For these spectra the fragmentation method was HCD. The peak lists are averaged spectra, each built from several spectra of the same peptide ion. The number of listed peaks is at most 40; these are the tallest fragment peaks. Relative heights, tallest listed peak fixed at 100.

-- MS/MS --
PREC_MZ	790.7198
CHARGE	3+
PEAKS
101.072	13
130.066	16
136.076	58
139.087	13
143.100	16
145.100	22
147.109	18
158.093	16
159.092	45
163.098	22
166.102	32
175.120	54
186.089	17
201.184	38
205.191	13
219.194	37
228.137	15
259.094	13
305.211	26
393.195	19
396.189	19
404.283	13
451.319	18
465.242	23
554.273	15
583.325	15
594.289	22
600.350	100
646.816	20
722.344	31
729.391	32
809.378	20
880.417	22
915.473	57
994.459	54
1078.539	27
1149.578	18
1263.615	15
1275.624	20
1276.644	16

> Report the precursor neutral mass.
2369.138 Da, where the mass equals 3 times (m/z − 1.00728).

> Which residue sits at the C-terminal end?
Arginine, i.e. R.

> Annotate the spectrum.
175.120 [y1] | 600.350 [y5] | 729.391 [y6] | 915.473 [y7] | 1078.539 [y8] | 1149.578 [y9] | 1263.615 [y10] | 465.242 [b1] | 594.289 [b2] | 722.344 [b3] | 809.378 [b4] | 880.417 [b5] | 994.459 [b6] | 158.093 [y1-17] | 583.325 [y5-17] | 186.089 [internal-AN] | 228.137 [internal-NI] | 101.072 [Q immonium] | 136.076 [Y immonium] | 159.092 [W immonium] | 305.211 [whole tag]

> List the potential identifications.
{"[+304.2054]-C[+57.0215]EQSANINAYWEPNTLR": "99%"}

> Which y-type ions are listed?
y1, y5, y6, y7, y8, y9 and y10.